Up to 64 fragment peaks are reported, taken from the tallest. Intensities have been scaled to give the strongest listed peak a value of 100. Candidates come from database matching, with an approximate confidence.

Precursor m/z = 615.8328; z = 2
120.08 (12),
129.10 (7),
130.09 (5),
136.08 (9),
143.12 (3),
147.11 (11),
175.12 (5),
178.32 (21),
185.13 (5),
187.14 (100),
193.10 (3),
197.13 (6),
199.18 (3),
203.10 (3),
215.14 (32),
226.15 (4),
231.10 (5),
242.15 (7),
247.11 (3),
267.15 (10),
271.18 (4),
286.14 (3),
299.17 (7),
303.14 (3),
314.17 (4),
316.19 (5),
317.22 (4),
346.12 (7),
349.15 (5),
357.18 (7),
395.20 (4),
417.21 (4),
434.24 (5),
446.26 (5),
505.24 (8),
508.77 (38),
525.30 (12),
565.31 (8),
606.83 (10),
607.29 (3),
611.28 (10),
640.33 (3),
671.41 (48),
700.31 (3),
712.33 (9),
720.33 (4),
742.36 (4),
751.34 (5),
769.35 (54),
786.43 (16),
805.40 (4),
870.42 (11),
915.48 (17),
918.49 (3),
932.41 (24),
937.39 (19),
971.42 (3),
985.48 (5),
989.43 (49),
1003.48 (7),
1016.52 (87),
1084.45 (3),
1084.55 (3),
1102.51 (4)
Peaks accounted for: y1-18 (129.10), y1-17 (130.09), y1 (147.11), a2 (187.14), b2-18 (197.13), internal-TE-28 (203.10), b2 (215.14), internal-PK (226.15), internal-TE (231.10), b3 (316.19), y3 (317.22), internal-TED (346.12), y4 (446.26), y9^2 (508.77), internal-PKEAV (525.30), y10^2 (565.31), precursor-18^2 (606.83), y6 (671.41), y7 (786.43), y8 (915.48), b9 (985.48), y9 (1016.52), b10 (1084.55)
Hits: {"TITEDPKEAVK": 0.85, "TLTEDPKEAVK": 0.15}
The sequence fits with Ile and with Leu.
Mods: none
Elemental formula: C53H91N13O20
Theoretical neutral mass: 1229.6503 Da
Error: +0.6 ppm
Intensity explained: 55%
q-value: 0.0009
Precursor neutral mass: 1229.651 Da
Cleavage: one end was not made by the enzyme

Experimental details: Conditions of this sample: organism: Homo sapiens; method: Orbitrap Fusion Lumos, trypsin digest, EThcD. Digestion of the proteins employed trypsin. Tandem mass spectra were obtained by HCD.